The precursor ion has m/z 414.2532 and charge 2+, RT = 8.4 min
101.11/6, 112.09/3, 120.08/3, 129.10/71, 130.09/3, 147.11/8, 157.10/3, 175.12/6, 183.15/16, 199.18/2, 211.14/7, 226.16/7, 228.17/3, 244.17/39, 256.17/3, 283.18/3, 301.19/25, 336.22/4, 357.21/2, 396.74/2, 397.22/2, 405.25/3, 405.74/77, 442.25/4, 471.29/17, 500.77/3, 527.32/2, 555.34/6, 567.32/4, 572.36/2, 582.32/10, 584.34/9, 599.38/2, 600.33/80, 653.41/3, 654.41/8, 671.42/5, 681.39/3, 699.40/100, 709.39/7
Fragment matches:
ion	m/z
y1	147.11
y2	244.17
y3	301.19
y5	471.29
y6	600.33
y7	699.40
b2	228.17
b3	357.21
b5	527.32
b6	584.34
b7	681.39
y1-H2O	129.10
y1-NH3	130.09
y2-H2O	226.16
y3-H2O	283.18
y6-H2O	582.32
b2-NH3	211.14
b6-NH3	567.32
a1	101.11
p-H2O²⁺	405.25
p-NH3²⁺	405.74
Best match: KVEGIGPK (99%)
PTMs: none; Formula: C37H66N10O11; Calculated monoisotopic mass: 826.4913 Da; Explained intensity: 85%; Backbone bonds with an ion: 6 of 7; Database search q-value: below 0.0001; Neutral mass: 826.492 Da; Residues the ladder does not order: G4-I5

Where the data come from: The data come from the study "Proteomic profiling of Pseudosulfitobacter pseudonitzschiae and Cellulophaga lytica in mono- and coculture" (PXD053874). The study's record names Cellulophaga lytica and Pseudosulfitobacter pseudonitzschiae. enzyme=trypsin. Which instrument and fragmentation? Orbitrap Exploris 480 and HCD.